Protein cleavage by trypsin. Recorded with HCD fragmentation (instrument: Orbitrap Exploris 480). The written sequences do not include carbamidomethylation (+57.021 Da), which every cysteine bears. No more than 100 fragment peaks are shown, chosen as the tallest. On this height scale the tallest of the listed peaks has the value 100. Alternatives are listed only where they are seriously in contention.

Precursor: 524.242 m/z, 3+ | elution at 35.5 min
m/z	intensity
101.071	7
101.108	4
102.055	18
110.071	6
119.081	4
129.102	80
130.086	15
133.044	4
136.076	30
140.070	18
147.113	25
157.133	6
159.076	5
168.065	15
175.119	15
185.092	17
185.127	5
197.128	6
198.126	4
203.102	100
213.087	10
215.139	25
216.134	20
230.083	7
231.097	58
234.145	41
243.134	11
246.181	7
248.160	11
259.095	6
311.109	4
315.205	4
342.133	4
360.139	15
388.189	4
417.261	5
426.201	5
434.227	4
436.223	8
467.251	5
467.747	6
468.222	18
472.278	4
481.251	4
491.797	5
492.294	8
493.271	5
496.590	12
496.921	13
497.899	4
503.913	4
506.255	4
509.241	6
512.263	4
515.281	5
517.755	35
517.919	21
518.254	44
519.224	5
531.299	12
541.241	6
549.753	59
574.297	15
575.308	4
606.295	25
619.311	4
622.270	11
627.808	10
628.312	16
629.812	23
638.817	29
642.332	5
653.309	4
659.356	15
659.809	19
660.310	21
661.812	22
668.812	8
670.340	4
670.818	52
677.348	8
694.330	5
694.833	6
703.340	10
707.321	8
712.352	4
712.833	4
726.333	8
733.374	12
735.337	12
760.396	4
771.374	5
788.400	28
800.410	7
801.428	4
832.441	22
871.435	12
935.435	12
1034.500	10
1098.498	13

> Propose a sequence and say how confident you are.
TEEIYM(ox)EQNNKR (99%)

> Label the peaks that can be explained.
* 203.102 = a2
* 549.753 = y8²⁺
* 231.097 = b2
* 670.818 = y10²⁺
* 518.254 = y8-CH4SO²⁺ 13C
* 517.755 = y8-CH4SO²⁺
* 136.076 = immonium Y
* 638.817 = y10-CH4SO²⁺
* 788.400 = y6
* 606.295 = y9²⁺
* 661.812 = y10-H2O²⁺
* 468.222 = y7²⁺
* 102.055 = immonium E
* 360.139 = b3
* 659.356 = y5
* 175.119 = y1
* 574.297 = y9-CH4SO²⁺
* 1098.498 = y8
* 531.299 = y4
* 735.337 = y11²⁺
* 935.435 = y7
* 871.435 = y7-CH4SO
* 703.340 = y11-CH4SO²⁺
* 213.087 = b2-H2O
* 1034.500 = y8-CH4SO
* 436.223 = y7-CH4SO²⁺
* 726.333 = y11-H2O²⁺
* 101.071 = immonium Q
* 541.241 = y8-NH3²⁺
* 771.374 = y6-NH3
* 642.332 = y5-NH3
* 417.261 = y3
* 101.108 = immonium K
* 342.133 = b3-H2O

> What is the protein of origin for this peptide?
Protein translocase subunit SecA (secA, Q89ZL5, Bacteroides thetaiotaomicron), residues 399 to 410 (not unique: other genes encoding it, 3).

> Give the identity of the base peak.
mz=203.102; ion=a2; description=the first 2 residues (TE), charge 1+, minus CO

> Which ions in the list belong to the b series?
b2 and b3.